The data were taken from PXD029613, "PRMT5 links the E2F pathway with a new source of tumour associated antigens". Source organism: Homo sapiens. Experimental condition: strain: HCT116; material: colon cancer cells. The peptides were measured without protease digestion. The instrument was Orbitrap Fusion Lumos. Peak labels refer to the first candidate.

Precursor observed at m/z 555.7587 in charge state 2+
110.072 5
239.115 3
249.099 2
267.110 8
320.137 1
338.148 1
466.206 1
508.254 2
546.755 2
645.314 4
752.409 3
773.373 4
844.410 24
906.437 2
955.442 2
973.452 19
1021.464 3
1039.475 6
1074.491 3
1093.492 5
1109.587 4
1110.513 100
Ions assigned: 508.254 = y4, 645.314 = y5, 773.373 = y6, 844.410 = y7, 973.452 = y8, 267.110 = b2, 338.148 = b3, 466.206 = b4, 906.437 = b7, 1021.464 = b8, 955.442 = y8-H2O, 249.099 = b2-H2O, 320.137 = b3-H2O, 239.115 = a2, 546.755 = precursor-H2O 2+, 1110.513 = precursor, 110.072 = immonium H
Best match: HEAQHFRDA (prob. 99%)
Formula: C47H67N17O15; Calculated monoisotopic mass: 1109.5003 Da; Precursor error: +2.3 ppm; Matched intensity: 90%; Bonds covered: 7 of 8; Protein: Zinc finger protein Rlf (RLF, Q13129); Protein positions: 791-799; Precursor neutral mass: 1109.503 Da; Order not fixed by the main ion series: F6-R7